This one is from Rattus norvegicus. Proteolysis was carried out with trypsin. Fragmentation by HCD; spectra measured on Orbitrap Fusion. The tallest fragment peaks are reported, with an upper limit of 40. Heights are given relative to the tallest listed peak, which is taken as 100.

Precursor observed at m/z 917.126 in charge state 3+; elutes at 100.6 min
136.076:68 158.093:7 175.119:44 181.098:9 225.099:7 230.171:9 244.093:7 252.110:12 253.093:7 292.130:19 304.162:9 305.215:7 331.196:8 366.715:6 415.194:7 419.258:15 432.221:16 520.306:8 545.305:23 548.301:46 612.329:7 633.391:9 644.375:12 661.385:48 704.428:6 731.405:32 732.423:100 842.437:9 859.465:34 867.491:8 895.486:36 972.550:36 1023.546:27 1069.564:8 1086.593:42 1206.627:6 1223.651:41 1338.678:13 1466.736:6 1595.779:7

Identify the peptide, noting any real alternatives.
(+304.21)-NELAYQMEQDHNLQSVLQER, secure, 99%

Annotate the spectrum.
136.08 = imm(Y) | 158.09 = y1-17 | 175.12 = y1 | 225.10 = internal DH-28 | 244.09 = internal QD | 252.11 = internal HN | 253.09 = internal DH | 292.13 = internal YQ | 304.16 = y2 | 305.22 = tag ion | 415.19 = y3-17 | 419.26 = b1 | 432.22 = y3 | 520.31 = a2 | 545.31 = y4 | 548.30 = b2 | 612.33 = y10^2+ | 633.39 = a3 | 644.38 = y5 | 661.39 = b3 | 704.43 = a4 | 731.41 = y6 | 732.42 = b4 | 842.44 = y7-17 | 859.47 = y7 | 867.49 = a5 | 895.49 = b5 | 972.55 = y8 | 1023.55 = b6 | 1069.56 = y9-17 | 1086.59 = y9 | 1206.63 = y10-17 | 1223.65 = y10 | 1338.68 = y11 | 1466.74 = y12 | 1595.78 = y13

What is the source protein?
ATP-dependent RNA helicase A (Dhx9, A0A8I6ABZ7), residues 369 to 388.